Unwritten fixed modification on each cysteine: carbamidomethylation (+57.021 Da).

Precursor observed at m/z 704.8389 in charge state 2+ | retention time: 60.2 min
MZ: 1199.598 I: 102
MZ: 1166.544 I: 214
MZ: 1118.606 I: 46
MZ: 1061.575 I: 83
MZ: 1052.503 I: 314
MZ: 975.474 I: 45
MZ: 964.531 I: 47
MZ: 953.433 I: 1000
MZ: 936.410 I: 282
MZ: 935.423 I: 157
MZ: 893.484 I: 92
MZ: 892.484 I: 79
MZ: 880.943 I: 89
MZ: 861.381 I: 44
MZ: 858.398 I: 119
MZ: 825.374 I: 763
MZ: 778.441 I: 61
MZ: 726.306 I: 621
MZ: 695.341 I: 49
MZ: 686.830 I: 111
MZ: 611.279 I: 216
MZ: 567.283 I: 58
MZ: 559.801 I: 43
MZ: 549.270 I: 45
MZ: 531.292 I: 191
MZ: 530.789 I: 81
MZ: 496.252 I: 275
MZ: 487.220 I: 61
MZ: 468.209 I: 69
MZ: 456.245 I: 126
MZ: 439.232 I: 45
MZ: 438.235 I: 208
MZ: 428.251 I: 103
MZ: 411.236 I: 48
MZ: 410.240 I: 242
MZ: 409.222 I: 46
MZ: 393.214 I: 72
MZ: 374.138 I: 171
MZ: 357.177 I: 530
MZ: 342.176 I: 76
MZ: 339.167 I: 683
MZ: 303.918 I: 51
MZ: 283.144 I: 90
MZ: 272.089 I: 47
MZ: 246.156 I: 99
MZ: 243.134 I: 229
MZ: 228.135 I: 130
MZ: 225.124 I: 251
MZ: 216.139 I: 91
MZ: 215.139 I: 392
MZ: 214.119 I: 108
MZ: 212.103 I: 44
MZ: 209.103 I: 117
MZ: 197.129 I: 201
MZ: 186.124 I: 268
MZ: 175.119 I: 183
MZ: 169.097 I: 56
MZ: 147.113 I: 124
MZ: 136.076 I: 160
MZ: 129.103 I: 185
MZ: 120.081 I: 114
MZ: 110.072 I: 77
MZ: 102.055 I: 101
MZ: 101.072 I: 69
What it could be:
  ELNVQVDDSYAR | near certain
Molecular formula: C59H93N17O23
Monoisotopic mass: 1407.6630 Da
Error: +0.2 ppm
Share of listed intensity explained: 70%
Cleavages seen: 10 of 11
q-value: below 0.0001
From protein: 1-phosphatidylinositol 4,5-bisphosphate phosphodiesterase delta-1 (Plcd1, Q8R3B1)
Location: 171-182
Species: Mus musculus
Precursor neutral mass: 1407.663 Da
Order taken from the database: E1-L2
Peaks accounted for: y8 at 953.43 | y7 at 825.37 | b3-H2O at 339.17 | y6 at 726.31 | b3 at 357.18 | a2 at 215.14 | y9 at 1052.50 | y8-NH3 at 936.41 | y4 at 496.25 | int. NV-CO at 186.12 | b2-H2O at 225.12 | b2 at 243.13 | y5 at 611.28 | y10 at 1166.54 | b4-H2O at 438.24 | y1 at 175.12 | imm(Y) at 136.08 | y8-H2O at 935.42 | int. LN at 228.14 | b4 at 456.25 | int. NV at 214.12 | a4 at 428.25 | a1 at 102.06 | y2 at 246.16 | int. NVQ at 342.18 | imm(Q) at 101.07 | b5-NH3 at 567.28 | y3 at 409.22

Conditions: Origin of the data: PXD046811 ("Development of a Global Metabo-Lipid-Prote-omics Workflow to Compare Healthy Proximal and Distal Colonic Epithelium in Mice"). The sample analysed here came from Mus musculus. Protease for the digest: trypsin. MS instrument: Q Exactive HF-X | fragmentation: HCD.